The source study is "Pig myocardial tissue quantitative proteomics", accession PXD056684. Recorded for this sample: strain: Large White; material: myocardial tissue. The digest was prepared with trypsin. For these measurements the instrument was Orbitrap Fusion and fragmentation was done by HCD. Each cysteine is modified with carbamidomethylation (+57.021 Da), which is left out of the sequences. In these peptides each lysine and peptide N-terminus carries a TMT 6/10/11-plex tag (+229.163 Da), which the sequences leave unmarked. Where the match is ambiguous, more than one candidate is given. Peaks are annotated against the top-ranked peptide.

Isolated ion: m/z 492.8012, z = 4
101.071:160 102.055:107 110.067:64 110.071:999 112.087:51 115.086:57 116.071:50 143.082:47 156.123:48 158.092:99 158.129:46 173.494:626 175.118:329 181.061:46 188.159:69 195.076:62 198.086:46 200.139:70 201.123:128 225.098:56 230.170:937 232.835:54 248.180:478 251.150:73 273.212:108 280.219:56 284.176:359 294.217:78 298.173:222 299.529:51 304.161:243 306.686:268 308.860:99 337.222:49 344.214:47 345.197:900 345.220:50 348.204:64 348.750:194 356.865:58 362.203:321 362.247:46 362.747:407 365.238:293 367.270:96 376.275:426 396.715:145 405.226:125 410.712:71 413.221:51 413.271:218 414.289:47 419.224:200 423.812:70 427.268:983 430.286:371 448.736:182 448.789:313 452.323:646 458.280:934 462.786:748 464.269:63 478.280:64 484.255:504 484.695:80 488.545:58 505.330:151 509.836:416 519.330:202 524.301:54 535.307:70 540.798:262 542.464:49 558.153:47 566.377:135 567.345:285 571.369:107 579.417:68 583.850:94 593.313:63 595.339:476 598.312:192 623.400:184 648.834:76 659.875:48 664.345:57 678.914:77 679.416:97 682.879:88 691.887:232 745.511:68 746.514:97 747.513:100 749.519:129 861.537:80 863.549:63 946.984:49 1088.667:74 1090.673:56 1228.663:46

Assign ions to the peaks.
| m/z | ion |
|---|---|
| 376.275 | y1 |
| 367.270 | y2++ |
| 423.812 | y3++ |
| 452.323 | y4++ |
| 509.836 | y5++ |
| 566.377 | y6++ |
| 623.400 | y7++ |
| 345.197 | b1 |
| 458.280 | b2 |
| 595.339 | b3 |
| 298.173 | b3++ |
| 362.203 | b4++ |
| 419.224 | b5++ |
| 678.914 | y8-NH3++ |
| 410.712 | b5-NH3++ |
| 430.286 | a2 |
| 567.345 | a3 |
| 488.545 | precursor-NH3++++ |
| 101.071 | imm(Q) |
| 110.071 | imm(H) |
| 230.170 | intact tag |
| 679.416 | y8-NH3++ M+1 |

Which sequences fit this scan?
DLHQNLDGLKK
Chance of being right: 0.99
Other contenders: -

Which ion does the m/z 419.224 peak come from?
The peak at m/z 419.224 belongs to b5++, i.e. the first 5 residues (DLHQN), charge 2+.